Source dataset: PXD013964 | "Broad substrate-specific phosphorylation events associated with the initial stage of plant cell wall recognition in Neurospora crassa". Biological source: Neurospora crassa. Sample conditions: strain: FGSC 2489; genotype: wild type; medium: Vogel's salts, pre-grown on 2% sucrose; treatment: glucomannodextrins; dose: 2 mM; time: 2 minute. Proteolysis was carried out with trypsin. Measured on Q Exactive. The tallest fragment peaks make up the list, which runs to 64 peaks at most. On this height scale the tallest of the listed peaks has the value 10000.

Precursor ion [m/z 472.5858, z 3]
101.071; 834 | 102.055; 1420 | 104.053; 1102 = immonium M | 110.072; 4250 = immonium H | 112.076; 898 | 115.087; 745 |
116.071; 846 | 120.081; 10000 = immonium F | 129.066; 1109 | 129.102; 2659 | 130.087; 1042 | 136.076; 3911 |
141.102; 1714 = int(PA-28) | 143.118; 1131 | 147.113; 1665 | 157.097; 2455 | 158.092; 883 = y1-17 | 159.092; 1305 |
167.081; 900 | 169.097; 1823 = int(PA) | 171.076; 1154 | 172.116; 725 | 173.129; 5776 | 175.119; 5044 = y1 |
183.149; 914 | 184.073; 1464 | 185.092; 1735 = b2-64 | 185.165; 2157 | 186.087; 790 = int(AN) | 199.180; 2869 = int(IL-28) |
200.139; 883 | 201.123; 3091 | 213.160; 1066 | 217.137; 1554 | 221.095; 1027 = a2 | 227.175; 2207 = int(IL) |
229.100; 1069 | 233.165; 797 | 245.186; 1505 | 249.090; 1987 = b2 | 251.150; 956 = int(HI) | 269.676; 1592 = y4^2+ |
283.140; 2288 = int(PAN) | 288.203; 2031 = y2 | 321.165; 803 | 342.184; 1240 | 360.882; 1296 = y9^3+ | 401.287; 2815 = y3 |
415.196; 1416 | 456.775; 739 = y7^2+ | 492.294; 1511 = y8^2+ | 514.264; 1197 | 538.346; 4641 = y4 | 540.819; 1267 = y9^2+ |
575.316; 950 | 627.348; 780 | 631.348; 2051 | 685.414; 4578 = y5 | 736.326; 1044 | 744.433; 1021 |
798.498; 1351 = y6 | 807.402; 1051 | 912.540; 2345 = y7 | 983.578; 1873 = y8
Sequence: M(ox)TSPANLFHILR
Conf.: 99%
Error: -2.5 ppm
Intensity explained: 54%
Protein's organism: Neurospora crassa